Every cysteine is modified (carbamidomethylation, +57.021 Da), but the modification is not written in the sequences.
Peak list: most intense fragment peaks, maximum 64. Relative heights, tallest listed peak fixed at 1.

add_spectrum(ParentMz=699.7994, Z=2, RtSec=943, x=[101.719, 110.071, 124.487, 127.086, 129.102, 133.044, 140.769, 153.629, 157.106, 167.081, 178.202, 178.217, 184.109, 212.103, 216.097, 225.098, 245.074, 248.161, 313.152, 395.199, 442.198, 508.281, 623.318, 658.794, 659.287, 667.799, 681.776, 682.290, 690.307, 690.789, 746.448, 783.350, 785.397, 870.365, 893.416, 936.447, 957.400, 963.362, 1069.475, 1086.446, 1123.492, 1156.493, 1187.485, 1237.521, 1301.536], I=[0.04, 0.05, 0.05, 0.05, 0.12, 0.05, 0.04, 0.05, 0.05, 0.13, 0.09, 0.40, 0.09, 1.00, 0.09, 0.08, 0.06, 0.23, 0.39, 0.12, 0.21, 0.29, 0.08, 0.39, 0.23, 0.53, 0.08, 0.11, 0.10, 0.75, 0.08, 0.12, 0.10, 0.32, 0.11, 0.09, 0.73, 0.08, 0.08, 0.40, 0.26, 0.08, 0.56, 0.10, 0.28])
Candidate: PNTESSCDLM(+15.99)TK - confident
Elemental formula: C54H91N15O24S2
Monoisotopic mass: 1397.5803 Da
Mass error: +2.8 ppm
Intensity explained: 72%
Cleavages seen: 10 of 11
Measured neutral mass: 1397.584 Da
Specificity: one end was not made by the enzyme
Peak identities: 248.161 [y2]; 395.199 [y3]; 508.281 [y4]; 623.318 [y5]; 783.350 [y6]; 870.365 [y7]; 957.400 [y8]; 1086.446 [y9]; 1187.485 [y10]; 1301.536 [y11]; 212.103 [b2]; 313.152 [b3]; 442.198 [b4]; 129.102 [y1-H2O]; 893.416 [y8-CH4SO]; 1123.492 [y10-CH4SO]; 184.109 [a2]; 667.799 [precursor-CH4SO++]; 690.789 [precursor-H2O++]; 216.097 [internal-NT]; 133.044 [imm. C(cam)]

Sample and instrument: The sample: run type: standard; material: synthetic tryptic peptide pool. Fragmentation: HCD; instrument: Orbitrap Fusion ETD. The peptides are synthetic standards.